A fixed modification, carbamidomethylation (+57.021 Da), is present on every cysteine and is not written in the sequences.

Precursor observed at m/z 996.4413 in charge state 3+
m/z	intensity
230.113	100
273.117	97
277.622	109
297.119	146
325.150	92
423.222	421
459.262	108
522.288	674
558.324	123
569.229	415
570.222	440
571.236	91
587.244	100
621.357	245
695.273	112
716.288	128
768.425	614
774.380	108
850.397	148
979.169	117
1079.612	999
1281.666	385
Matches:
1) EGQSNAFYDSCVNSM[Oxidation]SDPTIFVVFEK (prob. 0.90)
Calculated mass: 2986.3001 Da
Precursor error: +0.7 ppm
Explained intensity: 75%
Bond coverage: 7 of 25
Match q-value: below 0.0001
Protein's organism: Mus musculus
Precursor neutral mass: 2986.302 Da
Annotated peaks: 423.222 y3 +FEK; 522.288 y4 +V; 621.357 y5 +V; 768.425 y6 +F; 1079.612 y9 +PTI; 1281.666 y11 +SD; 587.244 b6; 297.119 b3-H2O; 569.229 b6-H2O; 716.288 b7-H2O; 273.117 internal GQS; 558.324 internal PTIFV

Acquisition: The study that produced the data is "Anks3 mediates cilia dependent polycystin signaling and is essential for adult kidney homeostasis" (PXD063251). Sample: Mus musculus. Sample conditions: strain: Pkd1 flox/flox; Pax8rtTA; TetOCre; material: primary kidney cell culture; extract: anti-Anks3 immunoprecipitate, 75 kDa gel band. Proteins were proteolysed with trypsin. The mass spectrometer was Q Exactive Plus.